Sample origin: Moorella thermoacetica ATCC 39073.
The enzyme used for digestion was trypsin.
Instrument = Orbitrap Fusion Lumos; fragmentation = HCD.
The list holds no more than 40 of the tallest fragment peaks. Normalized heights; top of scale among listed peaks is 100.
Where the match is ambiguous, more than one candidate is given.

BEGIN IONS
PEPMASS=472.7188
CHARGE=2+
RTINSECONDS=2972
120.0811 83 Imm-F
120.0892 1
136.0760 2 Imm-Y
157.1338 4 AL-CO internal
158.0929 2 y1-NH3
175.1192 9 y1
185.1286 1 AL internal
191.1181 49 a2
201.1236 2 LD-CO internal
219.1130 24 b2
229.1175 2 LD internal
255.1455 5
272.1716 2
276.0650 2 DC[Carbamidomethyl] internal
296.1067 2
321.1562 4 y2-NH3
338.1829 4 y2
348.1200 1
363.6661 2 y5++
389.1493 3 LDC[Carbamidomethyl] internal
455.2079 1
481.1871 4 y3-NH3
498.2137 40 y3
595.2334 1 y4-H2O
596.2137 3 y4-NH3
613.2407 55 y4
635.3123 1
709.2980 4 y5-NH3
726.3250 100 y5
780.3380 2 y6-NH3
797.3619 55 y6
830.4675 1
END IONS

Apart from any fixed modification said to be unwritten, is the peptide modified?
Yes, the peptide bears carbamidomethylation on C5.

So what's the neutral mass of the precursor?
The neutral mass is 943.423 Da, from (m/z − 1.00728) × 2.

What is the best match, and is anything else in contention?
  FALDC[Carbamidomethyl]YR [99%]

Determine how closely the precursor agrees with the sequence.
The deviation from the calculated m/z of 472.7184 is +0.9 ppm.